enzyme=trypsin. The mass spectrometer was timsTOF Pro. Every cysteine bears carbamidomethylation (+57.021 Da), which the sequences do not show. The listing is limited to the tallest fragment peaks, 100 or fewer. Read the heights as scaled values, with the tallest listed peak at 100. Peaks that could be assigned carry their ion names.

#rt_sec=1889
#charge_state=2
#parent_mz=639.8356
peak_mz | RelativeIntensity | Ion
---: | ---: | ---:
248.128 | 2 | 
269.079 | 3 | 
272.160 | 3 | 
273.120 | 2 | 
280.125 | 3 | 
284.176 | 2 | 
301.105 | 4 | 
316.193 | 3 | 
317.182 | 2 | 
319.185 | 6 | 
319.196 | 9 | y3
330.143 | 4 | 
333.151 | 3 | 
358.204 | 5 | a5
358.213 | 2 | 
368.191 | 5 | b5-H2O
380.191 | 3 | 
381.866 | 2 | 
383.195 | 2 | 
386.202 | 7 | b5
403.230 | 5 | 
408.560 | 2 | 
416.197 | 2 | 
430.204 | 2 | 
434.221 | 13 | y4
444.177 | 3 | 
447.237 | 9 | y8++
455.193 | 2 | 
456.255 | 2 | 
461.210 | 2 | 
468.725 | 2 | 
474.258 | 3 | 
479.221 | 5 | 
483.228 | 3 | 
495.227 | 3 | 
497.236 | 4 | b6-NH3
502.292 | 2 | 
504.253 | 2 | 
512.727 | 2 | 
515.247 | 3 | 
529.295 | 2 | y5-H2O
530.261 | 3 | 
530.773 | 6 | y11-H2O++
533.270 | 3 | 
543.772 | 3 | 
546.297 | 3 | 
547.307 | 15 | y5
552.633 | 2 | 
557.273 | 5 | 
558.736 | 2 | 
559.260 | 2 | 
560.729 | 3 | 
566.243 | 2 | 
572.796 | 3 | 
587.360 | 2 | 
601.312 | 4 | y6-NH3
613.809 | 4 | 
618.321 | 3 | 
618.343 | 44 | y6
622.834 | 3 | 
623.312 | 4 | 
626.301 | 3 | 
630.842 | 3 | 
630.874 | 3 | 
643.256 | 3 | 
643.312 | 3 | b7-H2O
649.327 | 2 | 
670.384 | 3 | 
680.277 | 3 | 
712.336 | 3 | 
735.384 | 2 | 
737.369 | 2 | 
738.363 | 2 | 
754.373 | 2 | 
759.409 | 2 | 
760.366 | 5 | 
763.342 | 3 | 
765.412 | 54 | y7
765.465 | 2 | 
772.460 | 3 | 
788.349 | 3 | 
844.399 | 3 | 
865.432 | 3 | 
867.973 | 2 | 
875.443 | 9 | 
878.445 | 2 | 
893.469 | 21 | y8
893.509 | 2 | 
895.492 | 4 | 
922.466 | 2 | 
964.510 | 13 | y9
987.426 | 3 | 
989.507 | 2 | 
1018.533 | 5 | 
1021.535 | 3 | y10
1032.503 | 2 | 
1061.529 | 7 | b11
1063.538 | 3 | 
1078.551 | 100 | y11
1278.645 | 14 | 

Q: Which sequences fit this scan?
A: SLGGAQFALDTAK [0.99]

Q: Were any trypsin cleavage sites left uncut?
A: Count: 0.

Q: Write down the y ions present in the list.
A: y3, y4, y5, y6, y7, y8, y9, y10 and y11.

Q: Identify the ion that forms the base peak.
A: It is y11 at m/z 1078.551: the last 11 residues (GGAQFALDTAK), charge 1+.

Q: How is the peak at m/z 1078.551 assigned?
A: The ion observed at m/z 1078.551 is y11. It represents the last 11 residues (GGAQFALDTAK), charge 1+.